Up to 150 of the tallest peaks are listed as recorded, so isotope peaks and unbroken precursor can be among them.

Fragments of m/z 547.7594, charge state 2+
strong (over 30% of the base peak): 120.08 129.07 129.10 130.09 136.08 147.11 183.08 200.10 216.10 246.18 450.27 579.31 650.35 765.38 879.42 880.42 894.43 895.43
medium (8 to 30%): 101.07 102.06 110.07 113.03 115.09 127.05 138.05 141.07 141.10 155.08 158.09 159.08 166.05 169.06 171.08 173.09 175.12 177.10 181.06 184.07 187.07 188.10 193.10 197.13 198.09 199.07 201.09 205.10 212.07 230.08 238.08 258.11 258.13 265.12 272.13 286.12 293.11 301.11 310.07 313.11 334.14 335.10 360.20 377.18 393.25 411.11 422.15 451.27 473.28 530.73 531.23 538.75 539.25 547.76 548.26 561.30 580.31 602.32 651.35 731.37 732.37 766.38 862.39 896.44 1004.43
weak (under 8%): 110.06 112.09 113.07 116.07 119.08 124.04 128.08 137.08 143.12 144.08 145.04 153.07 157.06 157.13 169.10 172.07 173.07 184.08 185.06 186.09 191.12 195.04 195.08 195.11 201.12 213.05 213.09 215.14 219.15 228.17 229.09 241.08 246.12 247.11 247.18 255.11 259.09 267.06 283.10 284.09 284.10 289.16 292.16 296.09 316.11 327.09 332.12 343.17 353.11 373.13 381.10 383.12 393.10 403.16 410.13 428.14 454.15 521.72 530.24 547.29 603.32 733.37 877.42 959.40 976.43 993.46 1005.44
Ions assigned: 147.11 (y1), 246.18 (y2), 393.25 (y3), 450.27 (y4), 579.31 (y5), 650.35 (y6), 765.38 (y7), 879.42 (y8), 993.46 (y9), 216.10 (b2), 129.10 (y1-18), 130.09 (y1-17), 228.17 (y2-18), 561.30 (y5-18), 862.39 (y8-17), 976.43 (y9-17), 198.09 (b2-18), 199.07 (b2-17), 313.11 (b3-17), 428.14 (b4-17), 188.10 (a2), 538.75 (prec-18(2+)), 539.25 (prec-17(2+)), 547.76 (prec(2+)), 258.11 (int. AEG), 301.11 (int. NDA), 316.11 (int. DAE), 334.14 (int. EGF), 373.13 (int. DAEG), 102.06 (imm. E), 120.08 (imm. F), 247.18 (y2 iso1), 451.27 (y4 iso1), 548.26 (prec(2+) iso1), 580.31 (y5 iso1), 651.35 (y6 iso1), 766.38 (y7 iso1), 880.42 (y8 iso1)
Top hit: TNNDAEGFVK
How sure: secure
Close rivals: -
Modified residues: none
Formula: C46H71N13O18
Error: +0.2 ppm
Matched intensity: 42%
Observed mass: 1093.504 Da
Order taken from the database: none

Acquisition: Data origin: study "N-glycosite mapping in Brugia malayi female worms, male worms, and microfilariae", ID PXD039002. Organism of origin: Brugia malayi. Recorded for this sample: material: microfilariae; time: microfilariae; treatment: PNGase F deglycosylation in 18O water; extract: total tryptic peptides (no enrichment). Proteolytic enzyme: trypsin. Fragmentation by HCD; spectra measured on Q Exactive.